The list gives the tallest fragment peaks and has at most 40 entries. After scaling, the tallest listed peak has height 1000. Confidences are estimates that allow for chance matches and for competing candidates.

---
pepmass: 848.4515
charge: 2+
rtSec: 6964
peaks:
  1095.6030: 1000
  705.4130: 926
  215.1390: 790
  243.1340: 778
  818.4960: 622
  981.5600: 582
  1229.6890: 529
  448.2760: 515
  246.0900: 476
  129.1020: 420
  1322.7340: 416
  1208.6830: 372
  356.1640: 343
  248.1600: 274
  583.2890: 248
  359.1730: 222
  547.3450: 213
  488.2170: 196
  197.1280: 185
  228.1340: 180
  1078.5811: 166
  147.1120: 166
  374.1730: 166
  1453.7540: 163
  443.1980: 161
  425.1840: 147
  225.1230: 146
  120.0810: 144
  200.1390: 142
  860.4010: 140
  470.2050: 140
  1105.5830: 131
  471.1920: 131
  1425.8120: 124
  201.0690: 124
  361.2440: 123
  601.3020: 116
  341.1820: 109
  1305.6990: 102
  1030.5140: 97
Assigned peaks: 147.1120 y_1 +K, 248.1600 y_2 +T, 361.2440 y_3 +L, 448.2760 y_4 +S, 547.3450 y_5 +V, 705.4130 y_7 +GT, 818.4960 y_8 +L, 981.5600 y_9 +Y, 1095.6030 y_10 +N, 1208.6830 y_11 +L, 1322.7340 y_12 +N, 243.1340 b_2 +EL, 374.1730 b_3 +M, 488.2170 b_4 +N, 601.3020 b_5 +L, 129.1020 y_1-H2O, 1078.5811 y_10-NH3, 1305.6990 y_12-NH3, 225.1230 b_2-H2O, 356.1640 b_3-H2O, 470.2050 b_4-H2O, 471.1920 b_4-NH3, 583.2890 b_5-H2O, 860.4010 b_7-H2O, 215.1390 a_2, 200.1390 int NL-CO, 228.1340 int NL, 246.0900 int MN, 359.1730 int LMN
Peptide call: ELMNLNYLGTVSLTK (high, 99%)
Elemental formula: C75H126N18O24S | Monoisotopic mass: 1694.8913 Da | Error: -1.7 ppm | Intensity explained: 84% | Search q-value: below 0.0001

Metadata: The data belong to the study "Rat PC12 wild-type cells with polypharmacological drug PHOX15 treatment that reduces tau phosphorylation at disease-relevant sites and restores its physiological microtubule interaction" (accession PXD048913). Species sampled: Rattus norvegicus. Enzyme used for proteolysis: trypsin. The mass spectrometer was Q Exactive.